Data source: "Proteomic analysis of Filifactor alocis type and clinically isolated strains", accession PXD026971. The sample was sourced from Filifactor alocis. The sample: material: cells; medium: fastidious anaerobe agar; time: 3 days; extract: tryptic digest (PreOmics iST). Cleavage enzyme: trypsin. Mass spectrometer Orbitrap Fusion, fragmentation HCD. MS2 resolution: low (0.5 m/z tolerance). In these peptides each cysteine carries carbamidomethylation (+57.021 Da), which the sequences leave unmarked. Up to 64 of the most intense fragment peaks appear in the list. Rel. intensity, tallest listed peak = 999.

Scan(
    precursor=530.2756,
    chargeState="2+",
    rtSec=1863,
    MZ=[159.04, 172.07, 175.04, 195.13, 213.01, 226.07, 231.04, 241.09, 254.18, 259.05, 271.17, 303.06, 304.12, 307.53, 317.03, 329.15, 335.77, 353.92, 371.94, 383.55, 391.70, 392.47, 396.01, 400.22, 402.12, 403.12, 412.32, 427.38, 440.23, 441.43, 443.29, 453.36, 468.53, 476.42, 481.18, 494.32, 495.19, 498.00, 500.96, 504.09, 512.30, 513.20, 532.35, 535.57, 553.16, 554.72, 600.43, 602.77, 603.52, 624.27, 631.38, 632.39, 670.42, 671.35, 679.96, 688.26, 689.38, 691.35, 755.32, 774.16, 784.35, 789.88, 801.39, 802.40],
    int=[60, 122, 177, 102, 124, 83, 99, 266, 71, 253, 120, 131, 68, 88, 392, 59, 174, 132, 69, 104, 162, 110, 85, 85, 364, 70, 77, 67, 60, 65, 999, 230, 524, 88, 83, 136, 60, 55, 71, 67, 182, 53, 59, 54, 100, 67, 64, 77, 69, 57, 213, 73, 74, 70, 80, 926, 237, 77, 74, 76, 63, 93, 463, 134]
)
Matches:
1) EELGTQVQR: 99%
Modified residues: none; Chemical formula: C43H74N14O17; Protein: SLH domain-containing protein (HMPREF0389_01532, D6GTU3); Measured neutral mass: 1058.537 Da; Order not shown by the fragments: T5-Q6
Peak identities: 175.04: y1, 231.04: a2, 241.09: b2-H2O, 259.05: b2, 303.06: y2, 402.12: y3, 403.12: y3 isotope, 631.38: y5, 632.39: y5 isotope, 688.26: y6, 689.38: y6 isotope, 784.35: y7-NH3, 801.39: y7, 802.40: y7 isotope